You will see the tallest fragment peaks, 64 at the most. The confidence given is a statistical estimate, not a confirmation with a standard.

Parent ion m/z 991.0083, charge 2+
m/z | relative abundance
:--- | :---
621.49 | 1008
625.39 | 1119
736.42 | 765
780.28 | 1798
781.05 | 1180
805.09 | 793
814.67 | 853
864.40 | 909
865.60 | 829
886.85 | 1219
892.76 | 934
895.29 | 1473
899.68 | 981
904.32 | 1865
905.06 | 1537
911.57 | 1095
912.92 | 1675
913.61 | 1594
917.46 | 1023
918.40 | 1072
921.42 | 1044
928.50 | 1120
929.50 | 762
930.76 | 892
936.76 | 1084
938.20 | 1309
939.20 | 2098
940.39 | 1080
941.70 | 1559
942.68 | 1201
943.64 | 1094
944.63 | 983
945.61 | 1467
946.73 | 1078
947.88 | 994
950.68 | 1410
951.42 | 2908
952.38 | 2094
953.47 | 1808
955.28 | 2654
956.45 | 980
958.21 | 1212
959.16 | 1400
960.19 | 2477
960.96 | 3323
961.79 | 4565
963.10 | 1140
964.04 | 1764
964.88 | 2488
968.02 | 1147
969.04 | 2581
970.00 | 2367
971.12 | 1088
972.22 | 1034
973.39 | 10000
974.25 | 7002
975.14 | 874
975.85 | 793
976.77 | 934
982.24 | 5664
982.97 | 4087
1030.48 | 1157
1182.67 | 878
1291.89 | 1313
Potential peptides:
#1 [-17.0265]-QLERDNAELENLIRER, probable
Monoisotopic mass: 1980.0025 Da
Explained intensity: 12%
Backbone bonds with an ion: 3 of 15
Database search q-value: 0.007
Neutral mass: 1980.002 Da
Residues whose order the peaks leave open: Q1-E3, N6-R16
Fragment annotation: 982.24 = parent-H2O^2, 982.97 = parent-NH3^2, 625.39 = b5, 921.42 = b8-H2O, 814.67 = y13^2, 736.42 = y12^2

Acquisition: Origin (species): Homo sapiens. Conditions of this sample: strain: HEK293T; material: nuclear extract; extract: Strep-Tactin pull-down. Digestion: trypsin. Measured on Orbitrap Fusion Lumos (CID). MS2 resolution: low (0.5 m/z tolerance).